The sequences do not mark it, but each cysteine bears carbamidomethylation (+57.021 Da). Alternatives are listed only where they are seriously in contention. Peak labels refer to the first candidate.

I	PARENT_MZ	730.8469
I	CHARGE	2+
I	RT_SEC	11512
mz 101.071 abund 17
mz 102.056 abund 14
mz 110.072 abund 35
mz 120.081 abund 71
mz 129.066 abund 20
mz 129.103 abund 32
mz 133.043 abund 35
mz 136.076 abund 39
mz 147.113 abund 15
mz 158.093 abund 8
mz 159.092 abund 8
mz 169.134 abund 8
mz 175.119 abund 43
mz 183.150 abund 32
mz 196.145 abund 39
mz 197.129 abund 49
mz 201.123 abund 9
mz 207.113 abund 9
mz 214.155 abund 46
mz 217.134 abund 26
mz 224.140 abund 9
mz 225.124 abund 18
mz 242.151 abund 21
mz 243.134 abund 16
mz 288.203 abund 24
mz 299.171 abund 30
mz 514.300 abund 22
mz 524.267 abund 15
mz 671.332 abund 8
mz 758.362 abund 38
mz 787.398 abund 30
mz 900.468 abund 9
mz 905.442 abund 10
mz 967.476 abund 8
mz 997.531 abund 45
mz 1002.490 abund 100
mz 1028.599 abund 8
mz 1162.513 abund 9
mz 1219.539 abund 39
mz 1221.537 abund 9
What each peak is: 101.071 (a1) | 120.081 (imm F) | 133.043 (imm C(cam)) | 158.093 (y1-NH3) | 175.119 (y1) | 214.155 (a2) | 224.140 (b2-H2O) | 225.124 (b2-NH3) | 242.151 (b2) | 299.171 (b3) | 524.267 (y4) | 671.332 (y5) | 758.362 (y6) | 905.442 (y7) | 1002.490 (y8) | 1162.513 (y9) | 1219.539 (y10)
Proposed sequence: QLGCPFSFAMFR (0.99)
Molecular formula: C67H97N17O16S2; Calculated monoisotopic mass: 1459.6741 Da; Bonds covered: 8 of 11; Protein match: Scavenger receptor cysteine-rich type 1 protein M160 (CD163L1, Q9NR16); Neutral mass: 1459.679 Da; Residues the ladder does not order: Q1-L2, A9-F11

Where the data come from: The biological source of the sample is Homo sapiens. Conditions of this sample: material: colon mucosa biopsy (sigmoid); clinical group: healthy control; method: nanoLC C18, Q Exactive Plus, positive DDA, label-free. Proteins were subjected to digestion with trypsin. Fragmentation type: HCD.